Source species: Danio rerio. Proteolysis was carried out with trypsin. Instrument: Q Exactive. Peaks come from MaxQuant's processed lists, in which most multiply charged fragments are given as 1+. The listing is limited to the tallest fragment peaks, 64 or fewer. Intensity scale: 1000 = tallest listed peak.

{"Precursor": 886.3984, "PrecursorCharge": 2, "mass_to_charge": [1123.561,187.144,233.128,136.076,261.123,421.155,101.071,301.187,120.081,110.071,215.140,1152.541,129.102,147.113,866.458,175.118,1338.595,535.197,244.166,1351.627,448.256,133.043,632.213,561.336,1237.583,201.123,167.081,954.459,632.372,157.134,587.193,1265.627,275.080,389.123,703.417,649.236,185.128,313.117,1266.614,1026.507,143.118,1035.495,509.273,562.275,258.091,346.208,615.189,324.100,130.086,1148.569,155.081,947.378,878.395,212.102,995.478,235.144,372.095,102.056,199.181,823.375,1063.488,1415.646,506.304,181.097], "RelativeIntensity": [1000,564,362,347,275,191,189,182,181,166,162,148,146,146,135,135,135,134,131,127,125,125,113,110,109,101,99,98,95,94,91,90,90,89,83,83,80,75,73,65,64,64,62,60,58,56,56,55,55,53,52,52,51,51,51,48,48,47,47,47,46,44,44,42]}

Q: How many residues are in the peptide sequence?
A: A total of 15 residues.

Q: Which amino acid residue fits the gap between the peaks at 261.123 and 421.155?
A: The distance between the peaks is 160.032, which fits the residue mass of cysteine (C) with carbamidomethylation, 160.031.

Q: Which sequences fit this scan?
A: PYC(cam)NNPC(cam)YAALFGPK
Est. probability: 0.99

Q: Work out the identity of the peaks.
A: y1 +K at 147.113, y2 +P at 244.166, y3 +G at 301.187, y4 +F at 448.256, y5 +L at 561.336, y6 +A at 632.372, y7 +A at 703.417, y9 +C(cam)Y at 1026.507, y10 +P at 1123.561, y10++ at 562.275, y11 +N at 1237.583, y12 +N at 1351.627, b2 +PY at 261.123, b3 +C(cam) at 421.155, b4 +N at 535.197, b5 +N at 649.236, y1-H2O at 129.102, y1-NH3 at 130.086, b5-NH3 at 632.213, a2 at 233.128, internal-GP at 155.081, internal-AL-CO at 157.134, internal-AL at 185.128, internal-NP at 212.102, internal-PC(cam) at 258.091, internal-C(cam)N at 275.080, internal-YC(cam) at 324.100, internal-C(cam)NN at 389.123, immonium F at 120.081, immonium C(cam) at 133.043, immonium Y at 136.076

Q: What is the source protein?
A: Cysteine-rich protein 1 (crip1, Q5BKV7), residues 50 to 64.

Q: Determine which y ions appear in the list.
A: y1, y2, y3, y4, y5, y6, y7, y9, y10, y11 and y12.